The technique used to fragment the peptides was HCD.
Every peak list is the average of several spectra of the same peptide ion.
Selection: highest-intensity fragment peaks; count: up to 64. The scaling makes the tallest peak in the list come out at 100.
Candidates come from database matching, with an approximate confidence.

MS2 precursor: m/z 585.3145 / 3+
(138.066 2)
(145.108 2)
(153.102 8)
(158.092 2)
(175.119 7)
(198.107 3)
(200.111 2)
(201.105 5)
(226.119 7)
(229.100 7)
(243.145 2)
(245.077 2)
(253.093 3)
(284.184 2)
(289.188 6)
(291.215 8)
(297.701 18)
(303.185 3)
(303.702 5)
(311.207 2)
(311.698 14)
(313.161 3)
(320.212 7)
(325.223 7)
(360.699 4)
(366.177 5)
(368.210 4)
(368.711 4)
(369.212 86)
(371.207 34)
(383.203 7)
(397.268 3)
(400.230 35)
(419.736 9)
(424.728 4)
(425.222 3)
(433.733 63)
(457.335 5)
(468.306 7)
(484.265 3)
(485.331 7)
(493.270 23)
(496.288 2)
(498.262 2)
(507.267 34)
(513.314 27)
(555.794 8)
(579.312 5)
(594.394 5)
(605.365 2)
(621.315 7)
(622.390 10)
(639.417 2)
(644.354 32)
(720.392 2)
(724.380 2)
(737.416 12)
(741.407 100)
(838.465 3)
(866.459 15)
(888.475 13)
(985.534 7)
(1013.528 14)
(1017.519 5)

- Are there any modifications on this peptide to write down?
  The answer is yes: an iTRAQ 4-plex tag on the N-terminus.

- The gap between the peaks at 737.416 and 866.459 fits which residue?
  The gap amounts to 129.043; the matching residue is glutamate (E) at residue mass 129.043.

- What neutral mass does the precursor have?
  Result 1752.922 Da; calc: (m/z − 1.00728) × 3.

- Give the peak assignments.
  cleaved tag at 145.108, y1-17 at 158.092, y1 at 175.119, int. PM-28 at 201.105, int. PQ at 226.119, int. PM at 229.100, int. DE at 245.077, int. HD at 253.093, b4(2+) at 311.698, b5-17(2+) at 360.699, b5(2+) at 369.212, y6(2+) at 371.207, y3-17 at 383.203, b2-17 at 397.268, y3 at 400.230, b6-18(2+) at 424.728, b6-17(2+) at 425.222, b6(2+) at 433.733, a3 at 457.335, b3-17 at 468.306, b3 at 485.331, y4-17 at 496.288, b7-18(2+) at 498.262, b7(2+) at 507.267, y4 at 513.314, b8(2+) at 555.794, prec-18(3+) at 579.312, a4 at 594.394, b4-17 at 605.365, b9(2+) at 621.315, b4 at 622.390, y5 at 644.354, b5-17 at 720.392, y6-17 at 724.380, b5 at 737.416, y6 at 741.407, a6 at 838.465, b6 at 866.459, y7 at 888.475, a7 at 985.534, b7 at 1013.528, y8 at 1017.519

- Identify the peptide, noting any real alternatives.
  (itraq4)-RLAHDEFPMLPQR, near certain, 99%

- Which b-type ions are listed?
  b3, b4, b5, b6, b7, b8 and b9.

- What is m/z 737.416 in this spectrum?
  Assignment for m/z 737.416: b5, i.e. the first 5 residues (RLAHD), charge 1+.

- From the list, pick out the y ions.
  y1, y3, y4, y5, y6, y7 and y8.